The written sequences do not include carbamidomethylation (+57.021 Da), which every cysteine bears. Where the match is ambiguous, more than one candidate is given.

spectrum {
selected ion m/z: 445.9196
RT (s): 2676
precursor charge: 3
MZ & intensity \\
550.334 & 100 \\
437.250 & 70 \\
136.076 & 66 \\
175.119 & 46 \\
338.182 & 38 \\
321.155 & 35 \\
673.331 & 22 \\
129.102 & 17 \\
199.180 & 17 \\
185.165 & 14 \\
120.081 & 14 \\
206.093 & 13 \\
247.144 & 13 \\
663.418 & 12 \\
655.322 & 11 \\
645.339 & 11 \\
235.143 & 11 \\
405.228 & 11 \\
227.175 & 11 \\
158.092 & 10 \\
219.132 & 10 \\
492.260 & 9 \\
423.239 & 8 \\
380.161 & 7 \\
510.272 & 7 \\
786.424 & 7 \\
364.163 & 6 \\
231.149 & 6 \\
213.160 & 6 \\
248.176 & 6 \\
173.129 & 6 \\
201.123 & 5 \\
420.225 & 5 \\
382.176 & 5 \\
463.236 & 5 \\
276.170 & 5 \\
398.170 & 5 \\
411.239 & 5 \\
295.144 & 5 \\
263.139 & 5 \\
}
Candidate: KFFSYILVYR (almost certain)
Modifications: none; Explained intensity: 88%
What each peak is:
mz,ion
120.081,imm. F
136.076,imm. Y
158.092,y1-NH3
175.119,y1
185.165,internal-LV-CO
199.180,internal-IL-CO
213.160,internal-LV
227.175,internal-IL
235.143,internal-VY-CO
248.176,a2
263.139,internal-VY
276.170,b2
295.144,internal-FF
321.155,y2-NH3
338.182,y2
364.163,internal-FFS-H2O
380.161,internal-FSY-H2O
382.176,internal-FFS
398.170,internal-FSY
405.228,b3-H2O
420.225,y3-NH3
423.239,b3
437.250,y3
492.260,b4-H2O
510.272,b4
550.334,y4
645.339,a5
655.322,b5-H2O
663.418,y5
673.331,b5
786.424,b6

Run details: Recorded for this sample: run type: standard. Fragmentation | HCD. No biological sample was used; the peptides were synthesised.